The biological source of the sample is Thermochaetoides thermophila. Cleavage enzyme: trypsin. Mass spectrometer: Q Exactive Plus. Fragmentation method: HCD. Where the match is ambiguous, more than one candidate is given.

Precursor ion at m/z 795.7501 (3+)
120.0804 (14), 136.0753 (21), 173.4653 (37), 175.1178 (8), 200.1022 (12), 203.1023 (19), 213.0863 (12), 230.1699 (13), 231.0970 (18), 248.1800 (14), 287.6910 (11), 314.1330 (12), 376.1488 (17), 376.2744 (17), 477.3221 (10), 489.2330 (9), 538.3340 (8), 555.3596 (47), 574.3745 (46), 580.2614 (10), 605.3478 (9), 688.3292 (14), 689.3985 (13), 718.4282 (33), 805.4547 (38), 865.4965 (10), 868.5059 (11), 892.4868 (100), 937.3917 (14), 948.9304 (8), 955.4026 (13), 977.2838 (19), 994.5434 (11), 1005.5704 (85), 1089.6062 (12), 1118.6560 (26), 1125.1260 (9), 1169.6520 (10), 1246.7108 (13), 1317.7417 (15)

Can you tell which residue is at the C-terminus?
R, arginine.

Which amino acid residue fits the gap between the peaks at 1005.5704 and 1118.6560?
Gap 113.0856: leucine or isoleucine (L/I), residue mass 113.0841.

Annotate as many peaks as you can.
- 175.1178: y1
- 555.3596: y5
- 718.4282: y6
- 805.4547: y7
- 892.4868: y8
- 1005.5704: y9
- 1118.6560: y10
- 1246.7108: y11
- 1317.7417: y12
- 231.0970: b2
- 580.2614: b5
- 955.4026: b8
- 538.3340: y5-NH3
- 213.0863: b2-H2O
- 314.1330: b3-H2O
- 937.3917: b8-H2O
- 203.1023: a2
- 200.1022: int. AQ
- 376.1488: int. PDY
- 489.2330: int. PDYI
- 688.3292: int. PDYIAQ
- 120.0804: F immonium
- 136.0753: Y immonium

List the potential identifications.
TETFTPDYIAQIISSYPGLIR
Probability: 99%